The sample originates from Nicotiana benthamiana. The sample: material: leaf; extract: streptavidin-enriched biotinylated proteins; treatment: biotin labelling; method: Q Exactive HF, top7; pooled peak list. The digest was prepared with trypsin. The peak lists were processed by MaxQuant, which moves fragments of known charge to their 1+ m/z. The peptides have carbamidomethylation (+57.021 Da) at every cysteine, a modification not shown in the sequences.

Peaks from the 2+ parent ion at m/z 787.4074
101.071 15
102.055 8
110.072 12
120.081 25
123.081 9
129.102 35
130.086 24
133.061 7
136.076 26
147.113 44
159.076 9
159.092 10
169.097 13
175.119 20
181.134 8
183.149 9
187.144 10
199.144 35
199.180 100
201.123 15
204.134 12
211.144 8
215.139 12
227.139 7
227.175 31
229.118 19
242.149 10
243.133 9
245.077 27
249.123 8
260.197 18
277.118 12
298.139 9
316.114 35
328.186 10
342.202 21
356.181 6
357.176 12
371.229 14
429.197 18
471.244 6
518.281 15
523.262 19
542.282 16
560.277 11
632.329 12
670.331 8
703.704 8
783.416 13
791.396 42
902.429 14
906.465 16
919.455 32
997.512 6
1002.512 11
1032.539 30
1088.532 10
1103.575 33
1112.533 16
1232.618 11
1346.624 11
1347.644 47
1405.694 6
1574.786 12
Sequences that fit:
  LLDEALQCIEELK (confidence 99%)
PTMs: only the fixed ones; Elemental formula: C68H116N16O24S; Calculated monoisotopic mass: 1572.8069 Da; Precursor error: -4.2 ppm; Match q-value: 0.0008; Protein match: Eukaryotic translation initiation factor isoform X1 (LOC107804862, A0A1S4B661); Protein positions: 627-639
Matched peaks: 101.071 = Q immonium, 102.055 = E immonium, 129.102 = y1-H2O, 130.086 = y1-NH3, 147.113 = y1, 199.180 = a2, 201.123 = LD-CO internal, 215.139 = IE-CO internal, 227.175 = b2, 229.118 = LD internal, 242.149 = LQ internal, 243.133 = IE internal, 245.077 = DE internal, 260.197 = y2, 316.114 = DEA internal, 342.202 = b3, 371.229 = y3-H2O, 429.197 = LDEA internal, 471.244 = b4, 518.281 = y4, 542.282 = b5, 791.396 = y6, 902.429 = y7-NH3, 919.455 = y7, 1032.539 = y8, 1103.575 = y9, 1232.618 = y10, 1347.644 = y11